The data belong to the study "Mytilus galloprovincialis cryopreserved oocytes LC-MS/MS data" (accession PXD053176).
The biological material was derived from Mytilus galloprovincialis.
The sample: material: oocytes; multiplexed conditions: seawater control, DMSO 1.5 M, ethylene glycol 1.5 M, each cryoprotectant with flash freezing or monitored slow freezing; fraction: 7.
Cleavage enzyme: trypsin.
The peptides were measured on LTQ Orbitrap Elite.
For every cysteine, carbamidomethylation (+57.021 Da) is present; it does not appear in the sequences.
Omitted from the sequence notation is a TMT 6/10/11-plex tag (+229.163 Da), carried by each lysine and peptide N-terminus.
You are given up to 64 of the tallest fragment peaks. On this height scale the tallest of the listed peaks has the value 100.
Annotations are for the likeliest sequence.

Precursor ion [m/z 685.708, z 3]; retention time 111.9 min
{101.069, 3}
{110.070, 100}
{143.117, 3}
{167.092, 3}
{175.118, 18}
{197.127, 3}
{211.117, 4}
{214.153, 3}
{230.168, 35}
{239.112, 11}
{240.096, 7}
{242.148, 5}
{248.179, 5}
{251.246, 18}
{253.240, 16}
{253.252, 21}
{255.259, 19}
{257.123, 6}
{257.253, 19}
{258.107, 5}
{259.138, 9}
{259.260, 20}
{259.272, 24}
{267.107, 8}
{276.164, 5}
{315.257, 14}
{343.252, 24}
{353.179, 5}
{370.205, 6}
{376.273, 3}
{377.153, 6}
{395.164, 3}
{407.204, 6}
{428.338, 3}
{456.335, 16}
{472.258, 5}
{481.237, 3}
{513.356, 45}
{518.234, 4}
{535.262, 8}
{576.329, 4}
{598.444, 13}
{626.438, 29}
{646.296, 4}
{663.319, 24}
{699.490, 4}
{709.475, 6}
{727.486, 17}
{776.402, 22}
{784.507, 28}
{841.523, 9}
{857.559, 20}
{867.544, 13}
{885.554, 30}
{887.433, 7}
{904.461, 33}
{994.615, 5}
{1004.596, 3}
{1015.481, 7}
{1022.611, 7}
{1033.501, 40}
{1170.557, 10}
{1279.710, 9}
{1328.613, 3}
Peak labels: 175.118 (y1); 276.164 (y2); 407.204 (y3); 535.262 (y4); 663.319 (y5); 776.402 (y6); 904.461 (y7); 1033.501 (y8); 1170.557 (y9); 343.252 (b1); 456.335 (b2); 513.356 (b3); 626.438 (b4); 727.486 (b5); 784.507 (b6); 885.554 (b7); 1022.611 (b8); 576.329 (b9^2); 1279.710 (b10); 259.138 (y2-NH3); 518.234 (y4-NH3); 646.296 (y5-NH3); 887.433 (y7-NH3); 709.475 (b5-H2O); 867.544 (b7-H2O); 1004.596 (b8-H2O); 315.257 (a1); 428.338 (a2); 598.444 (a4); 699.490 (a5); 857.559 (a7); 994.615 (a8); 211.117 (int. TH-CO); 214.153 (int. QI-CO); 239.112 (int. TH); 240.096 (int. EQ-H2O); 242.148 (int. QI); 257.123 (int. QQ); 258.107 (int. EQ); 267.107 (int. HE); 370.205 (int. QIQ); 377.153 (int. HEQ-H2O); 395.164 (int. HEQ); 101.069 (Q immonium); 110.070 (H immonium); 230.168 (cleaved tag)
Call: LLGLTGTHEQIQQMTR [very high]
Modified residues: only the fixed ones; Backbone bonds with an ion: 15 of 15; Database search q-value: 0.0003; Source protein: Protein SCO1/2 (MGAL_10B071548, A0A8B6FNK2); Position in protein: 243-258